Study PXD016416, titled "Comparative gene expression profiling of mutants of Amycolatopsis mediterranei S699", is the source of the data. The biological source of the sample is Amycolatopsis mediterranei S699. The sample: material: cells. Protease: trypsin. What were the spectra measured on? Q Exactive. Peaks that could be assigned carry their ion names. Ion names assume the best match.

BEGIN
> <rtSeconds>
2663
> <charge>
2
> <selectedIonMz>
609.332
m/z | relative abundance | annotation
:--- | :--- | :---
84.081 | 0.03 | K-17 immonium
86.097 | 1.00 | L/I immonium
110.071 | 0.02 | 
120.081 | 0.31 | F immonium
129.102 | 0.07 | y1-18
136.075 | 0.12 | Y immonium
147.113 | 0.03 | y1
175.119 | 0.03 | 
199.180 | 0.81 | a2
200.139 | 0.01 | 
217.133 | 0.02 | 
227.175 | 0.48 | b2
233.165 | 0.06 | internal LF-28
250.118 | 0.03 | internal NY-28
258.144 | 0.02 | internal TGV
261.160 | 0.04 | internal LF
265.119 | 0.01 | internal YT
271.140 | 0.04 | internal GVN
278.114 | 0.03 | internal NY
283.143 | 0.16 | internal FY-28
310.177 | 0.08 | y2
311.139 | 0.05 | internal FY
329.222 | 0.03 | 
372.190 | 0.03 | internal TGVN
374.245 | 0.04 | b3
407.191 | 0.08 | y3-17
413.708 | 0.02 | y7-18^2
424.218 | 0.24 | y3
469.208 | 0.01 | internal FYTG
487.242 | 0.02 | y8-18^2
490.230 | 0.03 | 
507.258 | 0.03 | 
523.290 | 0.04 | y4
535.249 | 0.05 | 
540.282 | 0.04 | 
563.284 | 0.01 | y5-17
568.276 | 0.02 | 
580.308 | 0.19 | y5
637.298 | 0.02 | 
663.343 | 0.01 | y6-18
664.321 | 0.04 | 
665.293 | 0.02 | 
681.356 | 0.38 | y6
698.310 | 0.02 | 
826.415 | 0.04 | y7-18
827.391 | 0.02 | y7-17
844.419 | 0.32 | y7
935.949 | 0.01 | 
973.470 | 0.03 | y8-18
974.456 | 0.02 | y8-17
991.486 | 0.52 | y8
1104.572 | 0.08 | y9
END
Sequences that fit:
- ILFYTGVNYK - secure
Modifications: none
Elemental formula: C60H88N12O15
Protein match: Elongation factor G (fusA, A0A9R0NRC4)
Protein positions: 32-41
Species: Amycolatopsis mediterranei
Residues the ladder does not order: none